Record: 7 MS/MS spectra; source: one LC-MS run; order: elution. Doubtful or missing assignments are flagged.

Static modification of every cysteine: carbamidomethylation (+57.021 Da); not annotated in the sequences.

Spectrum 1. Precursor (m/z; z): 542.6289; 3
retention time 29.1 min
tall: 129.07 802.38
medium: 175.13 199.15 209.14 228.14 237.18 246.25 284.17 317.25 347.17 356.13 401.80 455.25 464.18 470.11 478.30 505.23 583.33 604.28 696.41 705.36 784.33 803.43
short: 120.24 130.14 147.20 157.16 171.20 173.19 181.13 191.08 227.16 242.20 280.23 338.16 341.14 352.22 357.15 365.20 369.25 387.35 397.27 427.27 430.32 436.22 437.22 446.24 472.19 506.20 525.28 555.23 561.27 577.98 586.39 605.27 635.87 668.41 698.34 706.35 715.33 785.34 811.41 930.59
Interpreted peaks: y7+ = 802.38, y6+ = 705.36, b3+ = 356.13, y5+ = 604.28, y7+ 13C = 803.43, y4+ = 505.23, y1+ = 175.13, b5+ = 583.33, y7++ = 401.80, y12+++ = 470.11, b4+ = 455.25, b6+ = 696.41, b4++ = 228.14, y5+ 13C = 605.27, a2+ = 191.08, y6+ 13C = 706.35, y11++ = 635.87, b3-H2O+ = 338.16, y4+ 13C = 506.20, y8+ = 930.59, y1-H2O+ = 157.16, a4+ = 427.27, a6+ = 668.41, b10++ = 561.27, b3+ 13C = 357.15
Ranking:
1) FAHVQLKPTVTNDR (0.99)

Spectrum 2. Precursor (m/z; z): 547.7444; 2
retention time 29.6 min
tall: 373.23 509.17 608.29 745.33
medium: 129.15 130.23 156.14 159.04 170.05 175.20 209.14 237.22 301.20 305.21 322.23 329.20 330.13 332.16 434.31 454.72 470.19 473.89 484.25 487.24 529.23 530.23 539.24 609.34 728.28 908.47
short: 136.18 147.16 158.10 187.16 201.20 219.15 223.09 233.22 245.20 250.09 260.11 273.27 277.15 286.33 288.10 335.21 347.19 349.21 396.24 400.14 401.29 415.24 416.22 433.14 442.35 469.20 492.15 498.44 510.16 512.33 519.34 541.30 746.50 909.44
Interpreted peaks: y5+ = 608.29, y6++ = 373.23, y6+ = 745.33, y4+ = 509.17, precursor-H2O++ = 539.24, a2+ = 322.23, y7+ = 908.47, b3+ = 487.24, y1+ = 175.20, y7++ = 454.72, y5+ 13C = 609.34, b2-H2O+ or y3-NH3+ = 332.16, b5-H2O+ = 728.28, imm(Y) = 136.18, y3+ = 349.21, y4+ 13C = 510.16, y1-NH3+ = 158.10, y6+ 13C = 746.50, b3-H2O+ = 469.20, y2-NH3+ = 245.20, y4-NH3+ = 492.15, y7+ 13C = 909.44
Ranking:
1) WYHVCSSR (0.99)

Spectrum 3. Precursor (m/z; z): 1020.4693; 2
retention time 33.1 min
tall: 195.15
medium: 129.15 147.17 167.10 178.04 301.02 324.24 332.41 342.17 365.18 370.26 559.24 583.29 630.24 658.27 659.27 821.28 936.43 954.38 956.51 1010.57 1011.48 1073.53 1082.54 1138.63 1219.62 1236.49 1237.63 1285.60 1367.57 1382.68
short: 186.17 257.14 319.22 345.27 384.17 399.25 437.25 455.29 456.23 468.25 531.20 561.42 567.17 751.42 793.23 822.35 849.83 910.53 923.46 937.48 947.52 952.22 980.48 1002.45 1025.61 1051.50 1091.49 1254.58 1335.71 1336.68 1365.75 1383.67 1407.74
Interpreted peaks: b2+ = 195.15, b3+ = 342.17, y11+ = 1219.62, y10+ = 1082.54, b2-NH3+ = 178.04, a2+ = 167.10, y12+ = 1382.68, y1-H2O+ = 129.15, b3-H2O+ = 324.24, b5+ = 559.24, a6+ = 630.24, b6+ = 658.27, b7+ = 821.28, y1+ = 147.17, y5+ = 561.42, y12+ 13C = 1383.67, a5+ = 531.20, b17++ = 947.52, y2-H2O+ = 257.14, y16++ = 923.46, y12-NH3+ = 1365.75, y9+ = 1025.61, b4+ = 399.25, y15++ = 849.83
Ranking:
1) GHFGCVYHGTLLDNDGKK, carrying a sodium ion in place of a proton (+21.982 Da) at an undetermined site (0.90)

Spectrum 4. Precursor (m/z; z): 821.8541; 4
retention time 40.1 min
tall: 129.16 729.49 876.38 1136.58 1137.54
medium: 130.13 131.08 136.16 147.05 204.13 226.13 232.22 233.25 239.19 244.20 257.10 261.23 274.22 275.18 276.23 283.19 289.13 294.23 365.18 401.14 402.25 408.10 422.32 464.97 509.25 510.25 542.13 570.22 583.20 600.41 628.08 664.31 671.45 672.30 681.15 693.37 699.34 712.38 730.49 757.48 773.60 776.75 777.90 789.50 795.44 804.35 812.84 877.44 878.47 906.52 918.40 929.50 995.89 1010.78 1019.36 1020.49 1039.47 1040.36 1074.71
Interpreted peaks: y1-H2O+ = 129.16, a2+ = 233.25, y1+ = 147.05, b2+ = 261.23, b17++ = 918.40, y14++ = 773.60, b15++ = 812.84, y5+ = 583.20
Ranking:
1) FLTDVTCASSAKDLDNPEDADSSTCDHPSK with an M+1 precursor (0.85)
2) MEDLTMQMFNMEDDMLKAVSEIMEM[Oxidation]QK (0.05)
The fragments do not clearly separate these candidates.

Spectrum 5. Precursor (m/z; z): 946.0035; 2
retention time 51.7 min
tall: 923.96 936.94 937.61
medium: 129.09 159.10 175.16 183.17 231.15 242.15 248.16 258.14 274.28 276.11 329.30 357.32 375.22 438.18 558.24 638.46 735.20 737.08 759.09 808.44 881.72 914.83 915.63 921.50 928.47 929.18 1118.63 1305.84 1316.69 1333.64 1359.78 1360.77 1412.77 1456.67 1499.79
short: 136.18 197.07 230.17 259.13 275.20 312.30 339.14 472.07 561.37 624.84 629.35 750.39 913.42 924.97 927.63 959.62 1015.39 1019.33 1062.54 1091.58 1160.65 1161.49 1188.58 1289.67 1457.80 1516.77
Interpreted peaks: precursor-H2O++ = 936.94, b2+ = 276.11, a2+ = 248.16, y14++ = 759.09, y9+ = 928.47, b2-H2O+ = 258.14, y1+ = 175.16, y6+ = 558.24, y3+ = 329.30, b3+ = 375.22, b11+ = 1333.64, y14-NH3+ = 1499.79, b11-NH3+ = 1316.69, y15++ = 808.44, y11-NH3+ = 1161.49, y12-NH3+ = 1289.67, y10-NH3+ = 1062.54, y11-H2O+ = 1160.65, b9+ = 1091.58, b4+ = 472.07, y14+ = 1516.77
Ranking:
1) QFVPIKVEQIEAGTPGR and a sodium ion in place of a proton (+21.982 Da), position not fixed by the fragments (0.90)

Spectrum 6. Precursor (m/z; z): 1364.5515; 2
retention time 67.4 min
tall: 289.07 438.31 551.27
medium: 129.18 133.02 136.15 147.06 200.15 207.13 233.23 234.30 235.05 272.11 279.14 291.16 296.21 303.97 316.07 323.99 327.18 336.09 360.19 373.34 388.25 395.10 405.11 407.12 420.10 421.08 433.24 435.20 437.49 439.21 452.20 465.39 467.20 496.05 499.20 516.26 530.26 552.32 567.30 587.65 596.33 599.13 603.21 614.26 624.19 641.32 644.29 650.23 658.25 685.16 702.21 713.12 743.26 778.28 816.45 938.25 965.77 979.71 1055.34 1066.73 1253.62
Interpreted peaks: y4+ = 438.31, y5+ = 551.27, y3+ = 291.16, y8+ = 938.25, y7+ = 778.28, imm(Y) = 136.15, b3+ = 395.10, y1+ = 147.06, a2+ = 207.13, y6+ = 650.23, b2+ = 235.05, a4+ = 530.26, b6-NH3+ = 713.12, a6+ = 702.21, y5+ 13C = 552.32
Ranking:
1) AYCYN[Deamidated]GMCQYYDAQCQVIFGSK with an M+1 precursor (0.85)

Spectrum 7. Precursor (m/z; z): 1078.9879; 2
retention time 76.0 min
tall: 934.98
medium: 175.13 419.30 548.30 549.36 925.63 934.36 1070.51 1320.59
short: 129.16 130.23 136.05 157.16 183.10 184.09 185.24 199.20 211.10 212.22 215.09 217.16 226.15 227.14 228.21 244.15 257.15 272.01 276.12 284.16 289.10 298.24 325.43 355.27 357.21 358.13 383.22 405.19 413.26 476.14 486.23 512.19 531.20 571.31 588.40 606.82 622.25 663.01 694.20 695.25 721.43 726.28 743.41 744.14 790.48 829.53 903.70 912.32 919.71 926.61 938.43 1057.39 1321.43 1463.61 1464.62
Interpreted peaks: y18++ = 934.36, y4+ = 548.30, y1+ or b2+ = 175.13, y18-H2O++ = 925.63, y3+ = 419.30, y4+ 13C = 549.36, b7+ = 694.20, b3-H2O+ = 272.01, y2-NH3+ = 289.10, y16++ = 829.53, y4-NH3+ = 531.20
Ranking:
1) SSDPLGDTASNLGSAVDELMR plus a sodium ion in place of a proton (+21.982 Da), site not determined (0.40)

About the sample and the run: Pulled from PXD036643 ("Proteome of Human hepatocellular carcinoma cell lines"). Taxon: Homo sapiens. Proteomic profiling of nine commonly used hepatocellular carcinoma cell lines, with each cell line's digest fractionated by high-pH reversed-phase chromatography into six fractions and analysed by data-dependent LC-MS/MS. The aim is a proteome overview of the cell lines and a spectral library for DIA quantification. The runs here are the six fractions of one replicate of the HCCLM3 cell line. Experimental condition: run type: fraction series; strain: HCCLM3; material: cultured cells; health: hepatocellular carcinoma; medium: DMEM with 10% fetal bovine serum; extract: whole-cell lysate tryptic peptides, high-pH reversed-phase fractionated; fraction: 5. Protease used: trypsin. Instrument: Q Exactive HF, HCD. MS2 resolution: low (0.5 m/z tolerance).